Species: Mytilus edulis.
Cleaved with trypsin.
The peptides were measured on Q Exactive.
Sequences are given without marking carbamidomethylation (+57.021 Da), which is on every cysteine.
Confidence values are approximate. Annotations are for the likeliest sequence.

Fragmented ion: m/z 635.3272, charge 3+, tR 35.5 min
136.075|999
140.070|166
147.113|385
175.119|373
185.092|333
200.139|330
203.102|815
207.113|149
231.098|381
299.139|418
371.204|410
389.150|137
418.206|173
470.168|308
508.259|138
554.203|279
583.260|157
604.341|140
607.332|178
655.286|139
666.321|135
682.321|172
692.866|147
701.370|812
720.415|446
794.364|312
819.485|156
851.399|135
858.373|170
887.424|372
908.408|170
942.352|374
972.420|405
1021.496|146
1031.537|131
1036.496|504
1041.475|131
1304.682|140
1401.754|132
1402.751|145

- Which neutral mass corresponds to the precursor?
  (m/z − 1.00728) × 3 = 1902.960 Da.

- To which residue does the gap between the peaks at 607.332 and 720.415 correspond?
  The interval measures 113.083 and matches leucine or isoleucine (L/I), residue mass 113.084.

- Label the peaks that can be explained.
  - y1 +K, 147.113
- y3 +HS, 371.204
- y4 +H, 508.259
- y5 +V, 607.332
- y6 +L, 720.415
- y7 +V, 819.485
- y11, 1304.682
- y12^2+ +P, 701.370
- b2 +TE, 231.098
- b9, 972.420
- a2, 203.102
- int(CDL), 389.150
- int(PPCD), 470.168
- int(PPCDL), 583.260
- int(PPCDLV), 682.321

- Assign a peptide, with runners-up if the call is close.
  TESGKPPCDLVLVHHSK
Conf.: 99%

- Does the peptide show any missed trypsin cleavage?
  No missed cleavages.